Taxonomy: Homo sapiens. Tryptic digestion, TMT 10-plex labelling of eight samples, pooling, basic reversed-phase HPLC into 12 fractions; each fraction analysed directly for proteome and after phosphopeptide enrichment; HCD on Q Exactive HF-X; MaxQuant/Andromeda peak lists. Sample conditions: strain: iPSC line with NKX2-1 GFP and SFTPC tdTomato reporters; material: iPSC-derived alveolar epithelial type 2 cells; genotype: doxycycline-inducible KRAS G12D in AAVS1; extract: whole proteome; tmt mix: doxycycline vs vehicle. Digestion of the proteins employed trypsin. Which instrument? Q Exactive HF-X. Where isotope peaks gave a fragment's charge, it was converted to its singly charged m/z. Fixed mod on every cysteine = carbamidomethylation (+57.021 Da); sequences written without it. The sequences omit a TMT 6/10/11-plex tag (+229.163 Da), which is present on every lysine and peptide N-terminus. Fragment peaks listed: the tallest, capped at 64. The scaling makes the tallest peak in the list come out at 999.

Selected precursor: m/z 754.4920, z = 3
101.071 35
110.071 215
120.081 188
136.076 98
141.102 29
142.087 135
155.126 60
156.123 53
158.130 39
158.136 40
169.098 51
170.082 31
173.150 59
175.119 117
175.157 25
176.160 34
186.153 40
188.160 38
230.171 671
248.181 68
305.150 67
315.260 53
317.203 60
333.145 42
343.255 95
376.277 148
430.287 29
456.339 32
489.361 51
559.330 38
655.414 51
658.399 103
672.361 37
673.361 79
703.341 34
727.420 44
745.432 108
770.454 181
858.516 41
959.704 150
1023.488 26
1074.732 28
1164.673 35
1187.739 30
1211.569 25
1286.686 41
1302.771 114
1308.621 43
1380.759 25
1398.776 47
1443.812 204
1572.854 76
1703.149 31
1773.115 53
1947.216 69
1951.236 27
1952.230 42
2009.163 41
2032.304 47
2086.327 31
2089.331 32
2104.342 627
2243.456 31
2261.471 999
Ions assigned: y1 at 376.277, y2 at 489.361, y4 at 959.704, y5 at 1074.732, y9 at 1703.149, b1 at 317.203, b2 at 430.287, b3 at 559.330, b7 at 1187.739, b8 at 1302.771, b10 at 1773.115, precursor at 2261.471, whole tag at 230.171
Match: SLESALKDLKIK (very likely)
Modifications: only the fixed ones
Precursor error: +0.0 ppm
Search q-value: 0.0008
Protein: Actin-related protein 2/3 complex subunit 1B (ARPC1B, O15143)
Order not shown by the fragments: S4-K7, L9-K10